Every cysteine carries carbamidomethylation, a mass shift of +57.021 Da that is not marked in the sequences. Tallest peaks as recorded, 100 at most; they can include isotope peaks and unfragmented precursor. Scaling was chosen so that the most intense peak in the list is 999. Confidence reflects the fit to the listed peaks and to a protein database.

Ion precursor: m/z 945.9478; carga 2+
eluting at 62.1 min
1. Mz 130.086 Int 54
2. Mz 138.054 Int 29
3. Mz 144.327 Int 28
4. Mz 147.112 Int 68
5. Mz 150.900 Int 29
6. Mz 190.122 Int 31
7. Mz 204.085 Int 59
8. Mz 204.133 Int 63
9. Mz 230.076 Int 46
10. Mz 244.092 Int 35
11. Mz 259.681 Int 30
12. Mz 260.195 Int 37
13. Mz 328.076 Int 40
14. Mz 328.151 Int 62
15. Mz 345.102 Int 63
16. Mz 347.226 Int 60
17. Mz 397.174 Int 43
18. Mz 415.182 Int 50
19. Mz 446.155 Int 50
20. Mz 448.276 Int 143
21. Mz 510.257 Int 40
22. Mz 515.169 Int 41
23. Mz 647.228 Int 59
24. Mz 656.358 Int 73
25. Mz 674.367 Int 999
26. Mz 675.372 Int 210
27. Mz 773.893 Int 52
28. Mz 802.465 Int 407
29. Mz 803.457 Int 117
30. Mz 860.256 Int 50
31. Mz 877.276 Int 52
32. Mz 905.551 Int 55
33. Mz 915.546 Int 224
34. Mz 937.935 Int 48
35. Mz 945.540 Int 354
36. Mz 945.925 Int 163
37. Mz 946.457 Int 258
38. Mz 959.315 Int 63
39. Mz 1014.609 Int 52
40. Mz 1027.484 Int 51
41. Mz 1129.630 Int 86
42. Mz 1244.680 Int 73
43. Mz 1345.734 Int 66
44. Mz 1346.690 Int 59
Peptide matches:
- DNDSNTDDVIKPETSIK - 99%
Modified residues: none
Theoretical neutral mass: 1889.8854 Da
Precursor error: -2.3 ppm
Protein match: AKAP1 (MEDL_43658, A0A8S3TAB0)
Measured neutral mass: 1889.881 Da
Order not fixed by the main ion series: D1-N2, S4-N5, P12-E13
Interpreted peaks:
147.112: y1
260.195: y2
347.226: y3
448.276: y4
674.367: y6
802.465: y7
915.546: y8
1014.609: y9
1129.630: y10
1244.680: y11
1345.734: y12
773.893: y14++
230.076: b2
345.102: b3
647.228: b6
877.276: b8
130.086: y1-NH3
656.358: y6-H2O
328.076: b3-NH3
860.256: b8-NH3
959.315: b9-NH3
328.151: internal-PET
415.182: internal-PETS
675.372: y6 isotope

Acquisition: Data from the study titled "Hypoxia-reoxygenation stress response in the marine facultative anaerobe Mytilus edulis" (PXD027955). Sample origin: Mytilus edulis. Sample details: material: digestive gland mitochondria; extract: phosphoprotein enrichment; treatment: hypoxia-reoxygenation (10 min anoxia, 15 min reoxygenation). Proteins were cut into peptides with trypsin. Tandem mass spectra were obtained on Q Exactive.